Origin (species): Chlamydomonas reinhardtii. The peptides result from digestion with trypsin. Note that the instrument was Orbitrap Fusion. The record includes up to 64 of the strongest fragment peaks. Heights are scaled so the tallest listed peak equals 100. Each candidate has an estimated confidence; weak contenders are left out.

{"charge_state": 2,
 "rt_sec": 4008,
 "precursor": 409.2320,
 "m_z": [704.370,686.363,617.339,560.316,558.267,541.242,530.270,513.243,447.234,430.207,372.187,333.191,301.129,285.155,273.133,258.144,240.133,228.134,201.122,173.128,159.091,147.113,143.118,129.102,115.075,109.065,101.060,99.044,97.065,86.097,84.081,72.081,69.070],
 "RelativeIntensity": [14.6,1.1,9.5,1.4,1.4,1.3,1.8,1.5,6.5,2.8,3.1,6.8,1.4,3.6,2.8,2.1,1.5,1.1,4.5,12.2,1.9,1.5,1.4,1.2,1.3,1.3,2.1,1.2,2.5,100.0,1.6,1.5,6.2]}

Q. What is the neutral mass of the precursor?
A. 816.449 Da, where the mass equals 2 times (m/z − 1.00728).

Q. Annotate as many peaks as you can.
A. 84.08 is imm. K-NH3, 86.10 is imm. L/I, 129.10 is y1-H2O, 147.11 is y1, 159.09 is imm. W, 173.13 is a2, 201.12 is b2, 228.13 is int(IN), 240.13 is b3-H2O, 258.14 is b3, 273.13 is int(NW-CO), 285.16 is int(GIN), 301.13 is int(NW), 333.19 is y2, 372.19 is int(SGIN), 430.21 is y3-NH3, 447.23 is y3, 560.32 is y4, 617.34 is y5, 686.36 is y6-H2O, 704.37 is y6

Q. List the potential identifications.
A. ISGINWK
Estimated confidence: 99%

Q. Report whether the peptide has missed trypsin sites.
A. It has none.

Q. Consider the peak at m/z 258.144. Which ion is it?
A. The m/z 258.144 peak is b3, meaning the first 3 residues (ISG), charge 1+.